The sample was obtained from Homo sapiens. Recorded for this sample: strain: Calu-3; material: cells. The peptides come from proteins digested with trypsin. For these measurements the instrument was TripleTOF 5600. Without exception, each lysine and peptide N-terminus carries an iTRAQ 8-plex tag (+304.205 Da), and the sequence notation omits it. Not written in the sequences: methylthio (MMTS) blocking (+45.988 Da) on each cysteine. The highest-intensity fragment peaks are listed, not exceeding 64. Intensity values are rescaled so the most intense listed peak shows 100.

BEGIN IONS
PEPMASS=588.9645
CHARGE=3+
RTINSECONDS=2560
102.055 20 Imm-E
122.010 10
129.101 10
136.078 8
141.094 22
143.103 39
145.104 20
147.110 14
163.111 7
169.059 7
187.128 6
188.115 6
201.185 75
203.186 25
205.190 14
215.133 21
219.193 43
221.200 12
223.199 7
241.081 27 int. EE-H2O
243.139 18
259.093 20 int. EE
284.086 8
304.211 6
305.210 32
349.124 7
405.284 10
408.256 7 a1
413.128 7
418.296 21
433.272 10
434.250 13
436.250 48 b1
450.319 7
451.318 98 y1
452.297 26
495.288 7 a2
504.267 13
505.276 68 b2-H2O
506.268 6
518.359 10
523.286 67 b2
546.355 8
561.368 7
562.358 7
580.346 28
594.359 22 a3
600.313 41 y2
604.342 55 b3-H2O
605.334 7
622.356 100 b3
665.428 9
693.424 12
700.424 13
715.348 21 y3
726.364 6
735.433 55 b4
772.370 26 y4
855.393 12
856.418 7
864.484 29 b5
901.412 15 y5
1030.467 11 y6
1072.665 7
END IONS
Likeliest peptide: MSVIEEGDCK [confident]
Formula: C59[13C]14H125N17[15N]2O24S3 | Intensity explained: 53% | Backbone bonds with an ion: 9 of 9 | Taxon: Homo sapiens | Precursor neutral mass: 1763.872 Da | Stretches of unproven order: none